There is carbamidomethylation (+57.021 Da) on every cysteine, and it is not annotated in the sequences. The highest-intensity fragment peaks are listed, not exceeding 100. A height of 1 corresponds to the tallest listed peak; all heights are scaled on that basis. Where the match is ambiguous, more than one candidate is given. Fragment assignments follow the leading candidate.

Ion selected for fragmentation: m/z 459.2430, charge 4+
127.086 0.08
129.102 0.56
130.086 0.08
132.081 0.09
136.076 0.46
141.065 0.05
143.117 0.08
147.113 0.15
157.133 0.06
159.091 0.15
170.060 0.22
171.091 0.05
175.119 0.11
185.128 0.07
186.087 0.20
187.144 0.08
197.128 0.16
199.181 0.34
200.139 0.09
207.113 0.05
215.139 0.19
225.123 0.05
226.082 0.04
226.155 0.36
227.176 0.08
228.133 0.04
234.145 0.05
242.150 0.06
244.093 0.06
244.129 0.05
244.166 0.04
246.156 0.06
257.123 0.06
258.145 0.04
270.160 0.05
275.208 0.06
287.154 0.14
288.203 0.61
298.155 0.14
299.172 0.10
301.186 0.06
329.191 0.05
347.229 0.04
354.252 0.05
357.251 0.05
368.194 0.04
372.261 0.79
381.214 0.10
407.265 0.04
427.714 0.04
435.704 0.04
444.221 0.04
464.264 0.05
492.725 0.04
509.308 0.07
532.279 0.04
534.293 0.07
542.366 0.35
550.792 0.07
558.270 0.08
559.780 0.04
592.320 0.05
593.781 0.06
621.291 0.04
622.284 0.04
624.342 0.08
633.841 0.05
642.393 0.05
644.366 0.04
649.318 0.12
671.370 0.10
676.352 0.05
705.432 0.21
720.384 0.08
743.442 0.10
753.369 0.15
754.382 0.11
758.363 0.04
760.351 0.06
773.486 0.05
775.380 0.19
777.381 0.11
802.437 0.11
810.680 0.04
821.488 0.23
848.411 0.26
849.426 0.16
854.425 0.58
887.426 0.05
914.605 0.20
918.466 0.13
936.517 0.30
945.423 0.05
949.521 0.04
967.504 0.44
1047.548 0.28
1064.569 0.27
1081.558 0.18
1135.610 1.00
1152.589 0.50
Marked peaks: 147.113 is y1+ +K, 275.208 is y2+ +K, 372.261 is y3+ +P, 542.366 is y5+ +GI, 705.432 is y6+ +Y, 887.426 is b8+, 444.221 is b8++, 129.102 is y1-H2O+, 130.086 is y1-NH3+, 354.252 is y3-H2O+, 298.155 is b2-NH3+, 754.382 is b7-H2O+, 435.704 is b8-NH3++, 492.725 is b9-NH3++, 136.076 is Y immonium, 159.091 is W immonium
Sequence: WKLTGGEDNQYGIPKK (confidence 90%)
Modifications: none
Formula: C83H128N22O25
Theoretical neutral mass: 1832.9421 Da
Precursor error: +0.4 ppm
Backbone bonds with an ion: 6 of 15
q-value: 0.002
Neutral mass: 1832.943 Da
Residues whose order the peaks leave open: W1-D8, N9-Q10, G12-I13

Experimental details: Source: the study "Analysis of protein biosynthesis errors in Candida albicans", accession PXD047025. Taxonomy: Candida albicans. Recorded for this sample: strain: T0; genotype: wild type; material: cells; medium: YPD; time: exponential phase (OD 1.0-1.5). Digest: trypsin. Acquisition was done on Q Exactive.